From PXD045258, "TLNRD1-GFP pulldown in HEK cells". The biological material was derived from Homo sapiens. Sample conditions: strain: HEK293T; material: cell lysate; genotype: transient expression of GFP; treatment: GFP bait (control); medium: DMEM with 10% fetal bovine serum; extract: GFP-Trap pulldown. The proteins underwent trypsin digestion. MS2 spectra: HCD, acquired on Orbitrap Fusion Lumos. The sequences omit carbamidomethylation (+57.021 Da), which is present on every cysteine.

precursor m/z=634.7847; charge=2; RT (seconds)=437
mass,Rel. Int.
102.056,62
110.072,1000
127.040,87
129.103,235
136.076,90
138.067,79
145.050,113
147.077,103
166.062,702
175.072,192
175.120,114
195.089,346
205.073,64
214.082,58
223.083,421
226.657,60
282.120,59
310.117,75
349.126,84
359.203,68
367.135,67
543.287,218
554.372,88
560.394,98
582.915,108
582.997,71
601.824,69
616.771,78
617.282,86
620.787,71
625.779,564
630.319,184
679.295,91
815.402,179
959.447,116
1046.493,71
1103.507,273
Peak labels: y_1 +R at 175.120; y_3 +PS at 359.203; y_5 +PS at 543.287; y_6 +S at 630.319; y_8 +GQ at 815.402; y_10 +GS at 959.447; y_11 +S at 1046.493; y_12 +G at 1103.507; b_1 +[+27.9949]-H at 166.062; b_2 +G at 223.083; b_3 +S at 310.117; b_4 +G at 367.135; b_2-H2O at 205.073; b_4-H2O at 349.126; a_1 at 138.067; a_2 at 195.089; a_3 at 282.120; p-H2O^2+ at 625.779; imm(H) at 110.072
First choice: [+27.9949]-HGSGSGQSPSPSR
How sure: good, 90%
Mods: formylation on the N-terminus; Formula: C49H77N19O21; Calculated mass: 1267.5541 Da; Precursor mass error: +0.6 ppm; Explained intensity: 73%; Bonds covered: 9 of 12; Protein: Hornerin (HRNR, Q86YZ3)